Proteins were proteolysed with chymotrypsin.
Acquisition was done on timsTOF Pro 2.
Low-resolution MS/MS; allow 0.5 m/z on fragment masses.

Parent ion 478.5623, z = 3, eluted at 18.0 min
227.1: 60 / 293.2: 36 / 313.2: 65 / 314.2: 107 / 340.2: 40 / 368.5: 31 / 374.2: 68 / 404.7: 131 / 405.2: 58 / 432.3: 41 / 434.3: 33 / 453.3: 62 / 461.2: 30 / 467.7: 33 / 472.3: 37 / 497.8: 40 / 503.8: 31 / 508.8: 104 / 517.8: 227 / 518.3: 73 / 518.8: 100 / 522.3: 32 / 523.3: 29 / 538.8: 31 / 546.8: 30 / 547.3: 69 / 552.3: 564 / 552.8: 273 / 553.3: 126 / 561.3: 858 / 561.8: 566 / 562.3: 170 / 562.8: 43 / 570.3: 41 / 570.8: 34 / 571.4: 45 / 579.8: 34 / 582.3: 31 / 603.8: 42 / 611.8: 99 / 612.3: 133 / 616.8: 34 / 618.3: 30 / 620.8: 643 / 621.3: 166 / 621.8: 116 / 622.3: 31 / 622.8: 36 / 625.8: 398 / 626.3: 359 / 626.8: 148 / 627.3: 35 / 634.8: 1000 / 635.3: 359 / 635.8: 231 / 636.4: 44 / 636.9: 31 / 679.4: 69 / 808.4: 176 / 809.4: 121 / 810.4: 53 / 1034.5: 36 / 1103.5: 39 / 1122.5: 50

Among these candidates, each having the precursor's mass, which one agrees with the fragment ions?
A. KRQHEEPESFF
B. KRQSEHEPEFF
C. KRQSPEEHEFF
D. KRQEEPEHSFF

A

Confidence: near certain, 99%
Peak identities: 313.2 (y(2)+), 626.3 (y(5)+), 679.4 (b(5)+), 340.2 (b(5)++), 808.4 (b(6)+), 404.7 (b(6)++), 453.3 (b(7)++), 1034.5 (b(8)+), 517.8 (b(8)++), 561.3 (b(9)++), 634.8 (b(10)++), 508.8 (b(8)-H2O++), 1103.5 (b(9)-H2O+), 552.3 (b(9)-H2O++), 625.8 (b(10)-H2O++)